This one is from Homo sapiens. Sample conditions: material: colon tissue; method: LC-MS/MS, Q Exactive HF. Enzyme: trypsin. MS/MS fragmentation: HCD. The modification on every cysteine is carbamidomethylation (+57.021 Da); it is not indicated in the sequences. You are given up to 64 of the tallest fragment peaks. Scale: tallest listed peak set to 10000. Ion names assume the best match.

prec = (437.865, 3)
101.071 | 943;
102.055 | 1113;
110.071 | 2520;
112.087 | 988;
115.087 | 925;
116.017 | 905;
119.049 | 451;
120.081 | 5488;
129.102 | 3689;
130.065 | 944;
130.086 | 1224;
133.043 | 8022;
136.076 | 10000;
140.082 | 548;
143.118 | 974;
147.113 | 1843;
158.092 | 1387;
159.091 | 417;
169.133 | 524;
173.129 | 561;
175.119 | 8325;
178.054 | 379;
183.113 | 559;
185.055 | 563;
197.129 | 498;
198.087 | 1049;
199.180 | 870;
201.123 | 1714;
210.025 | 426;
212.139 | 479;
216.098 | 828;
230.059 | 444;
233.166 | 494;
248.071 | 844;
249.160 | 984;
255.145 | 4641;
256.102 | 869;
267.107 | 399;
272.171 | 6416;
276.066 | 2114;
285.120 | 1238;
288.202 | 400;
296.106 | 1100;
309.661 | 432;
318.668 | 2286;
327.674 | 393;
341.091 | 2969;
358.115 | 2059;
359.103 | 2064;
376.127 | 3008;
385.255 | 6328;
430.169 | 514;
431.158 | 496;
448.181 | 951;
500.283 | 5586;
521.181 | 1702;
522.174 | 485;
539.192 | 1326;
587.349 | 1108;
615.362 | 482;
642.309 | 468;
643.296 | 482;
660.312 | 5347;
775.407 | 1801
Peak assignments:
ion	m/z
y1	175.119
y2	272.171
y3	385.255
y4	500.283
y5	660.312
b2	216.098
b3	376.127
b4	539.192
y1-17	158.092
y2-17	255.145
b2-18	198.087
b3-18	358.115
b3-17	359.103
b4-18	521.181
a1	101.071
internal SC-18	230.059
internal SC	248.071
internal CD	276.066
Imm-R-17	112.087
Imm-C(cam)	133.043
Imm-Y	136.076
Assignment: QSCYLCDLPR (0.99)
Intensity explained: 61%; Backbone bonds with an ion: 8 of 9